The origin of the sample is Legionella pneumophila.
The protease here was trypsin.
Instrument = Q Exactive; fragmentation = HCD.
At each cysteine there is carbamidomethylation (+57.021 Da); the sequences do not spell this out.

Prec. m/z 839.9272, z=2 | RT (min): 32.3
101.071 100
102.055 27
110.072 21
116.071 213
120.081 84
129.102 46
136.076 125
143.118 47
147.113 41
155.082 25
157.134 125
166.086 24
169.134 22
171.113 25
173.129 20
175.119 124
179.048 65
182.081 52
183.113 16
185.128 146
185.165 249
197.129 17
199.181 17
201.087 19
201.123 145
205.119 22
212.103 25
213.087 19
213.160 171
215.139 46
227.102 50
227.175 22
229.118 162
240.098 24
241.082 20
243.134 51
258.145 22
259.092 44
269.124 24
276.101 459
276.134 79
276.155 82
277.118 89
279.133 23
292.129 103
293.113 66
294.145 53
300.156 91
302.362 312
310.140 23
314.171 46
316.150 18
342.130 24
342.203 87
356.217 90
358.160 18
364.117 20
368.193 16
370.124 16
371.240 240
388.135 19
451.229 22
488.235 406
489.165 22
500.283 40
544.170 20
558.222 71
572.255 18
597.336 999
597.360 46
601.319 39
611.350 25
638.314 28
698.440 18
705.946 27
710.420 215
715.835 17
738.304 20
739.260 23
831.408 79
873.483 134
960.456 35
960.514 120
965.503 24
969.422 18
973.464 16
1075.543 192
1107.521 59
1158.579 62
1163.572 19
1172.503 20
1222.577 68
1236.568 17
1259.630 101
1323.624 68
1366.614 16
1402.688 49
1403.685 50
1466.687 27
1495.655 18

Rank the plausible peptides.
{"LVE[Methyl]TM[Oxidation]DSYIPEPVR": "90%"}

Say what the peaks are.
102.055 = Imm-E, 136.076 = Imm-Y, 175.119 = y1, 185.165 = a2, 213.160 = b2, 356.217 = b3, 364.117 = int. TM[Oxidation]D, 371.240 = y3, 500.283 = y4, 597.336 = y5, 710.420 = y6, 831.408 = parent-NH3++, 873.483 = y7, 960.514 = y8, 969.422 = b8, 1075.543 = y9, 1158.579 = y10-CH4SO, 1222.577 = y10, 1259.630 = y11-CH4SO, 1323.624 = y11, 1402.688 = y12-CH4SO, 1403.685 = y12-CH4SO 13C, 1466.687 = y12